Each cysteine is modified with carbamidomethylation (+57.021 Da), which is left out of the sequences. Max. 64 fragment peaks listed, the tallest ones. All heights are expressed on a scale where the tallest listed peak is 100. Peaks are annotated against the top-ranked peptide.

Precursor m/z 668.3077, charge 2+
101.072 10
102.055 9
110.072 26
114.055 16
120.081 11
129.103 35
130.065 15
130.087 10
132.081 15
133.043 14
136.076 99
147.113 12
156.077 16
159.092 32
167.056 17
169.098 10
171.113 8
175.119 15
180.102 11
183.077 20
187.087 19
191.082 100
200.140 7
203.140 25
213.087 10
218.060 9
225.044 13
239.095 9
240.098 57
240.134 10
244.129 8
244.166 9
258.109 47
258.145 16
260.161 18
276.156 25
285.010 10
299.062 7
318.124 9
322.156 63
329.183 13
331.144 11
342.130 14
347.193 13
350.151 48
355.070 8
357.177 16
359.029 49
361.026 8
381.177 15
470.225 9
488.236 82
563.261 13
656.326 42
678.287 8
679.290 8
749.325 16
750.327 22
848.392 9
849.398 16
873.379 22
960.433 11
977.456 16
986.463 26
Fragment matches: y1 +K 147.113, y2 +E 276.156, y4 +PD 488.236, y6 +PA 656.326, y8 +GC 873.379, y9 +L 986.463, b2 +YW 350.151, y1-H2O 129.103, y1-NH3 130.087, y2-H2O 258.145, y4-H2O 470.225, a2 322.156, internal-LGC 331.144, internal-PDE 342.130, internal-PAPD 381.177, Imm-E 102.055, Imm-C(cam) 133.043, Imm-Y 136.076, Imm-W 159.092
Best hit: YWLGCPAPDEK
Chance of being right: 0.99
Modifications: only the fixed ones
Elemental formula: C61H86N14O18S
Calculated mass: 1334.5965 Da
Backbone bonds with an ion: 6 of 10
Source protein: Vitronectin (VTN, F6V881)
Species: Equus caballus
Precursor neutral mass: 1334.601 Da
Termini: one end was not made by the enzyme
Order not fixed by the main ion series: Y1-W2, G4-C5, P6-A7, P8-D9

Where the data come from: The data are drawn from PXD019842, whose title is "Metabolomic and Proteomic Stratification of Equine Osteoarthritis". Species sampled: Equus caballus. Recorded for this sample: material: synovial fluid; extract: ProteoMiner depleted. Digestion of the proteins employed trypsin. Recorded on Q Exactive.